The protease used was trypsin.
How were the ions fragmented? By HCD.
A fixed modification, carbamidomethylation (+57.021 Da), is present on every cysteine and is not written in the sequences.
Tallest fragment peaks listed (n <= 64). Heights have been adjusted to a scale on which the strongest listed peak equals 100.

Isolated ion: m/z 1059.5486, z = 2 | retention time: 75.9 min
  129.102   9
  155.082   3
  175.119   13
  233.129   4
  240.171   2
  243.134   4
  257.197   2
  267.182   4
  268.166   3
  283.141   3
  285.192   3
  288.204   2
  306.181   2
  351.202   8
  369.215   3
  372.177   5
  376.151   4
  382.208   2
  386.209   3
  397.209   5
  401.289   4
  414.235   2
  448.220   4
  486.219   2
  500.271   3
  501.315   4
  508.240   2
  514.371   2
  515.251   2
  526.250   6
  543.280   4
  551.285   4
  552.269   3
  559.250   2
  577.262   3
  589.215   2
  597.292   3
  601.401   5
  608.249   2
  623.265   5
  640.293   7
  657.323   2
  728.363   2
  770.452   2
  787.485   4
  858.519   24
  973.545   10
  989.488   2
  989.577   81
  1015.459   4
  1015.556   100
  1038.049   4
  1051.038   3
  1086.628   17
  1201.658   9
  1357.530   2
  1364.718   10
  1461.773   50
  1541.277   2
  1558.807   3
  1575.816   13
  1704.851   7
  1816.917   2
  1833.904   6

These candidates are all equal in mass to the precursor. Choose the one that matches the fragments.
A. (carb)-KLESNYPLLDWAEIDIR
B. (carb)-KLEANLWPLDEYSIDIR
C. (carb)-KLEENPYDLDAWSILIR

C, namely (carb)-KLEENPYDLDAWSILIR.

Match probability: 99%
Peak annotations: y12 = 1461.773, y7 = 858.519, y9 = 1086.628, y1 = 175.119, y13 = 1575.816, y8 = 973.545, y11 = 1364.718, y10 = 1201.658, b5-NH3 = 640.293, y14 = 1704.851, b4-NH3 = 526.250, y15 = 1833.904, int(LEE) = 372.177, y5 = 601.401, b3-NH3 = 397.209, y3 = 401.289, y6 = 787.485, int(LE) = 243.134, int(PYD) = 376.151, b4 = 543.280, b2-H2O = 267.182, y13-NH3 = 1558.807, b2-NH3 = 268.166, precursor-NH3++ = 1051.038, b2 = 285.192, b3 = 414.235, b5 = 657.323, y2 = 288.204, y6-NH3 = 770.452, y4 = 514.371, int(LEEN) = 486.219, a2 = 257.197